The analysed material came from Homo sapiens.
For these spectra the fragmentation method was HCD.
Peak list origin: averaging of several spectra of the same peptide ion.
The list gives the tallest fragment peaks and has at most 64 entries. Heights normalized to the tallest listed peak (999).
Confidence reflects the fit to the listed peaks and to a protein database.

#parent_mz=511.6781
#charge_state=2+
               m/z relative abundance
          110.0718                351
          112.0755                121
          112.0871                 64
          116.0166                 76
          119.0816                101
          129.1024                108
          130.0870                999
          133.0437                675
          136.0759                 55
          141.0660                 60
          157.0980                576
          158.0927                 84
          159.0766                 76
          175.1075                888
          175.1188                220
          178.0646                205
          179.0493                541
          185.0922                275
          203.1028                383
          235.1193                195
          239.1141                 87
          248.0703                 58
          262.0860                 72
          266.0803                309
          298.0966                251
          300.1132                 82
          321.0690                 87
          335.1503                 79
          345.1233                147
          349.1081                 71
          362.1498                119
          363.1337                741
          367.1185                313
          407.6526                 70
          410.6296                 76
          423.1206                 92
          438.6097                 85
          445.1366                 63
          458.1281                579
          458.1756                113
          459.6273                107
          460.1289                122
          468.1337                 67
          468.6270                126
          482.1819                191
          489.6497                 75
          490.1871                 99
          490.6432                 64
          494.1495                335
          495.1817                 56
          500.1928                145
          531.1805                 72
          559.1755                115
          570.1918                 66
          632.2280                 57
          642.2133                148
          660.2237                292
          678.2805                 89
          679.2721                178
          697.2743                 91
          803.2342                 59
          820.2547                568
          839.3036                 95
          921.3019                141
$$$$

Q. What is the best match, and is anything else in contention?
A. TTC[Carbamidomethyl]C[Carbamidomethyl]HPSC[Carbamidomethyl]
Estimated confidence: 99%

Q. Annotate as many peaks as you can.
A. 110.07 (immonium H), 133.04 (immonium C(cam)), 175.11 (a2), 179.05 (y1), 185.09 (b2-H2O), 203.10 (b2), 235.12 (int HP), 248.07 (y2-H2O), 262.09 (int TC[Carbamidomethyl]), 266.08 (y2), 298.10 (int C[Carbamidomethyl]H), 321.07 (int C[Carbamidomethyl]C[Carbamidomethyl]), 345.12 (b3-H2O), 363.13 (b3), 410.63 (y6++), 458.13 (int C[Carbamidomethyl]C[Carbamidomethyl]H), 482.18 (y4-H2O), 500.19 (y4), 559.18 (int TC[Carbamidomethyl]C[Carbamidomethyl]H), 632.23 (a5), 642.21 (b5-H2O), 660.22 (b5), 820.25 (y6), 921.30 (y7)

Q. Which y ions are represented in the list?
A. y1, y2, y4, y6 and y7.

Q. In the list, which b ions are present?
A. b2, b3 and b5.

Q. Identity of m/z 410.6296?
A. mz=410.6296; ion=y6++; description=the last 6 residues (CCHPSC), charge 2+

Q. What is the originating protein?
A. Keratin-associated protein 4-4 (KRTAP4-4, Q9BYR3), residues 58 to 65 (not unique: other genes encoding it, 1).